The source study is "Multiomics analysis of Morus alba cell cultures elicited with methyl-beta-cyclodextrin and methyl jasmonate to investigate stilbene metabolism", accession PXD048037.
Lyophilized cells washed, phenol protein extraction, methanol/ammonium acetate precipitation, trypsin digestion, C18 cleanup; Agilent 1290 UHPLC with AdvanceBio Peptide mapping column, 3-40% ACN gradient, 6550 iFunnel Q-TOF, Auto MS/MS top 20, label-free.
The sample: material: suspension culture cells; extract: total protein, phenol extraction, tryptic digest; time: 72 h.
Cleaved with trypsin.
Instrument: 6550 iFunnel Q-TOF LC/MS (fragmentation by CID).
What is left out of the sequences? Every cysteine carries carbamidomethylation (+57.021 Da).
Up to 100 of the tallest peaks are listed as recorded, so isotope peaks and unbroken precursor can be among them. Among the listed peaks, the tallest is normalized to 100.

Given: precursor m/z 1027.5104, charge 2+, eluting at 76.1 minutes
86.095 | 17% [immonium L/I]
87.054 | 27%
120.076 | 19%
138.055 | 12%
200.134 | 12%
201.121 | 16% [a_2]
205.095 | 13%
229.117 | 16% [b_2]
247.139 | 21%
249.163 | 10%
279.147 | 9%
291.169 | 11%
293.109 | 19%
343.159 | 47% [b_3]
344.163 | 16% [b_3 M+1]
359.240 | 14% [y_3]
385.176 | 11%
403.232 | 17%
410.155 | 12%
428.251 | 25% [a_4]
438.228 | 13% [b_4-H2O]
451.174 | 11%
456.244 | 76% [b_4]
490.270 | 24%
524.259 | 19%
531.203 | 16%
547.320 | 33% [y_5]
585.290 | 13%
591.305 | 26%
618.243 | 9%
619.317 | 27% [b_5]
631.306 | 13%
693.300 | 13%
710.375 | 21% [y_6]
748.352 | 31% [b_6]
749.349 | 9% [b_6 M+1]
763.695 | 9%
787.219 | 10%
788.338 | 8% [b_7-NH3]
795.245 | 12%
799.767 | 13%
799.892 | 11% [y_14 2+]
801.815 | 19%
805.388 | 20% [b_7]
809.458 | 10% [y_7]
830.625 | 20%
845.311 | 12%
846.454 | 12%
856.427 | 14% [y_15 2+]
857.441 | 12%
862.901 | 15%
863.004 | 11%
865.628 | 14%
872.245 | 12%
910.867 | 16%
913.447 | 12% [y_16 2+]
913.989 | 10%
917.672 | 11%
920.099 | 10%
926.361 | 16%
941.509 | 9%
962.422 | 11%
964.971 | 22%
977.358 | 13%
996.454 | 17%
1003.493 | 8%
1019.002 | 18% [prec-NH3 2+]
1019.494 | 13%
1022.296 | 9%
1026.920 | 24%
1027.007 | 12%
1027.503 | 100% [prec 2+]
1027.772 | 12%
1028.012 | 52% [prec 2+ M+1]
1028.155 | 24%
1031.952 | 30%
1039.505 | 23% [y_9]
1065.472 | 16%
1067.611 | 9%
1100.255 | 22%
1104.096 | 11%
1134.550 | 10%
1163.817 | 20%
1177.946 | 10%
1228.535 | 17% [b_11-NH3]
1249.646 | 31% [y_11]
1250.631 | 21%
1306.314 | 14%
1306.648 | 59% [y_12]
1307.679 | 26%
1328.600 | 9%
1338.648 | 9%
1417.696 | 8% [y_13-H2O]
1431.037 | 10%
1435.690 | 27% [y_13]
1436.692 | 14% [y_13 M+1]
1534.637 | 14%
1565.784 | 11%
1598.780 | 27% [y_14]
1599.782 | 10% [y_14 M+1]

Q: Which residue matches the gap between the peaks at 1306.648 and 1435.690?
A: Between the peaks lies a gap of 129.042, matching glutamate (E), for which the residue mass is 129.043.

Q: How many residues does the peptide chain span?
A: The peptide has 18 residues.

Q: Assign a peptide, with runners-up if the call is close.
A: VENLYEGPLDDVYSTAIR
Confidence: almost certain
Next best: none

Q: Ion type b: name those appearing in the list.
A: b2, b3, b4, b5, b6 and b7.

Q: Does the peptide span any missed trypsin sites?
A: No.

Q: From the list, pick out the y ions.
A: y3, y5, y6, y7, y9, y11, y12, y13, y14, y15 and y16.